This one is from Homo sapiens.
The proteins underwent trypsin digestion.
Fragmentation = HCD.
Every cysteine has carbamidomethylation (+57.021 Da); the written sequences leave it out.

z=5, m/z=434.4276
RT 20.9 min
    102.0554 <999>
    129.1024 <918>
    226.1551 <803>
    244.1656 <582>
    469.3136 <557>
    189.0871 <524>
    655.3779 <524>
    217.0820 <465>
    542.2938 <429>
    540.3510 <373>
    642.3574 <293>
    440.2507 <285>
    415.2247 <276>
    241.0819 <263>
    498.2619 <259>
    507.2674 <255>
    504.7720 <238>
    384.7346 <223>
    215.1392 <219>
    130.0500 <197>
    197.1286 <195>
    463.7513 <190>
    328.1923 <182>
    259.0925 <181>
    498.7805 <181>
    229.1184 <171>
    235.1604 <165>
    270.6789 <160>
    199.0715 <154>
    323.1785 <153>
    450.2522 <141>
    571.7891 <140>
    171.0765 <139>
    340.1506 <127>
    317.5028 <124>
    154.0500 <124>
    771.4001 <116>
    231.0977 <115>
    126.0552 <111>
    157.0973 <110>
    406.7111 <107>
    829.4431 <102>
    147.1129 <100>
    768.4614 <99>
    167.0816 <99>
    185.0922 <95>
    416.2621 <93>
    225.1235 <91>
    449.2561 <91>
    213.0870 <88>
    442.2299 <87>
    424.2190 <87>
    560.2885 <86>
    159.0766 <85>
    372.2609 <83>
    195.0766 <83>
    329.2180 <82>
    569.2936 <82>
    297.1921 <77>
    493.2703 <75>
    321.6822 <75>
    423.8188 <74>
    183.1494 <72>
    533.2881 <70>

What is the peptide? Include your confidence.
KVTKNEEPSEEEIDAPKPK 0.99

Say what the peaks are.
102.06 imm E, 129.10 y1-H2O, 147.11 y1, 226.16 y2-H2O, 235.16 y4++, 244.17 y2, 270.68 y5++, 297.19 internal-APK, 328.19 y6++, 329.22 b3, 372.26 y3, 384.73 y7++, 406.71 b7-NH3++, 415.22 b7++, 440.25 y8-H2O++, 449.26 y8++, 463.75 b8++, 469.31 y4, 498.26 b9-H2O++, 504.77 y9-H2O++, 507.27 b9++, 540.35 y5, 569.29 y10-H2O++, 571.79 b10++, 655.38 y6, 768.46 y7, 829.44 b7